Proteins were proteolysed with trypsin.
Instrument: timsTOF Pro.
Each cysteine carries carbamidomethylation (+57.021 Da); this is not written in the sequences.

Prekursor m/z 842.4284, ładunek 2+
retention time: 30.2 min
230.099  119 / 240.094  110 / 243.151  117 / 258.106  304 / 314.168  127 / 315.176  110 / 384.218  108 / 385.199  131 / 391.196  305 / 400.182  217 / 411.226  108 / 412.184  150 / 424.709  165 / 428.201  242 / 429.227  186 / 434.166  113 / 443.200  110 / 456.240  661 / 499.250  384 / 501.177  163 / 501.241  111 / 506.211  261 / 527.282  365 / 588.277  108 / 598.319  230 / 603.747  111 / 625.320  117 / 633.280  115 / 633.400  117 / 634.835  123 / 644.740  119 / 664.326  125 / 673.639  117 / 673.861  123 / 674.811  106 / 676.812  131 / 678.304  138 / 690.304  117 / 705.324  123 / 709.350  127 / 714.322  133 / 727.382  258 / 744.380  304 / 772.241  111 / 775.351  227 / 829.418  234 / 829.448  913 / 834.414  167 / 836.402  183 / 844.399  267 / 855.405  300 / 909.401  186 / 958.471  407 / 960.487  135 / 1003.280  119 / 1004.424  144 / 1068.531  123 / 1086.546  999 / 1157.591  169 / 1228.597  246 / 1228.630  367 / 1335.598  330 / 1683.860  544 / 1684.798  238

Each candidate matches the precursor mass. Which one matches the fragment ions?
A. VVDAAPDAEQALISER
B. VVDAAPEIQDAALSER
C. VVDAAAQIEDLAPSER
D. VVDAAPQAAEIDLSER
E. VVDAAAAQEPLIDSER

Select E (VVDAAAAQEPLIDSER). b and y ion matches: 4 for A, 4 for B, 6 for C, 4 for D and 12 for E.

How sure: confident, 99%
Fragment assignments: y_9 at 1086.546; y_7 at 829.448; b_5 at 456.240; precursor at 1683.860; y_8 at 958.471; y_11 at 1228.630; b_6 at 527.282; y_3 at 391.196; DAA internal at 258.106; b_9 at 855.405; y_4 at 506.211; b_7 at 598.319; AAQE internal at 400.182; y_10 at 1157.591; b_3 at 314.168; b_8-NH3 at 709.350; y_9-H2O at 1068.531